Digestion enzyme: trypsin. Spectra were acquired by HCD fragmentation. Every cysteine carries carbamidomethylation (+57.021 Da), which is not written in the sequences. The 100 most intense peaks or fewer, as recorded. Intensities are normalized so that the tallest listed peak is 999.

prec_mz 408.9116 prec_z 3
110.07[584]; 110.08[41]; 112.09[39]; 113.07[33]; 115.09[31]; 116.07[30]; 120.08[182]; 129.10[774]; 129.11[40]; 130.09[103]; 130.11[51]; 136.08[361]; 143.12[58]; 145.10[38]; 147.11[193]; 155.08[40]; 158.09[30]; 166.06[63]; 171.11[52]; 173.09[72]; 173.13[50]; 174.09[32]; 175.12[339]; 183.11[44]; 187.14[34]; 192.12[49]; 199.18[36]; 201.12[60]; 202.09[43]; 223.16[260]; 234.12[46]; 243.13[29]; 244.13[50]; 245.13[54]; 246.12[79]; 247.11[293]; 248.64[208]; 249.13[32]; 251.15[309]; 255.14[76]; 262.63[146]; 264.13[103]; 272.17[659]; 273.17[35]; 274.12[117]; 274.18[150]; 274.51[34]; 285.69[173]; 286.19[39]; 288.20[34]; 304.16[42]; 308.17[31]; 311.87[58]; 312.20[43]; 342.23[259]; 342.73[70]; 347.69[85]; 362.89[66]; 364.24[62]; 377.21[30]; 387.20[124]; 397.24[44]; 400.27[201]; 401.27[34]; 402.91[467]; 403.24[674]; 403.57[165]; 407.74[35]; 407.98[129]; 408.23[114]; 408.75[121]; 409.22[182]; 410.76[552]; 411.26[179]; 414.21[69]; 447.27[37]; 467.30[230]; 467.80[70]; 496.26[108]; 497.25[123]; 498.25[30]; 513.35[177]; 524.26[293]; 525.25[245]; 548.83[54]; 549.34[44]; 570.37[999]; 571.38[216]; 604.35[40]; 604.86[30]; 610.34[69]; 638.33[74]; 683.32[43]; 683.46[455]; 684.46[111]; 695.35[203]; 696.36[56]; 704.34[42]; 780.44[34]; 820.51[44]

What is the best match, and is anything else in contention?
QYLHIGLKPR - 99%

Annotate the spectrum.
- 570.37: y5
- 403.24: prec-NH3 3+
- 272.17: y2
- 110.07: Imm-H
- 410.76: y7 2+
- 402.91: prec-H2O 3+
- 683.46: y6
- 136.08: Imm-Y
- 175.12: y1
- 251.15: LH internal
- 524.26: b4-H2O
- 223.16: LH-CO internal
- 342.23: y6 2+
- 525.25: b4-NH3
- 467.30: y8 2+
- 571.38: y5 isotope
- 695.35: b6-NH3
- 400.27: y3
- 411.26: y7 2+ isotope
- 513.35: y4
- 285.69: y5 2+
- 403.57: prec-NH3 3+ isotope
- 274.18: y7 3+
- 262.63: b4-H2O 2+
- 387.20: b3-H2O
- 274.12: b2-H2O
- 684.46: y6 isotope
- 264.13: a2
- 347.69: b6-H2O 2+
- 255.14: y2-NH3
- 638.33: b5-NH3
- 467.80: y8 2+ isotope
- 342.73: y6 2+ isotope
- 414.21: YLH internal
- 364.24: LHI internal
- 143.12: IG-CO internal
- 696.36: b6-NH3 isotope
- 548.83: y9 2+
- 171.11: IG internal
- 192.12: y3-NH3 2+
- 820.51: y7
- 549.34: y9 2+ isotope
- 129.11: Imm-R
- 286.19: y5 2+ isotope
- 112.09: Imm-R-NH3
- 273.17: y2 isotope
- 401.27: y3 isotope
- 274.51: y7 3+ isotope
- 308.17: HIG internal
- 158.09: y1-NH3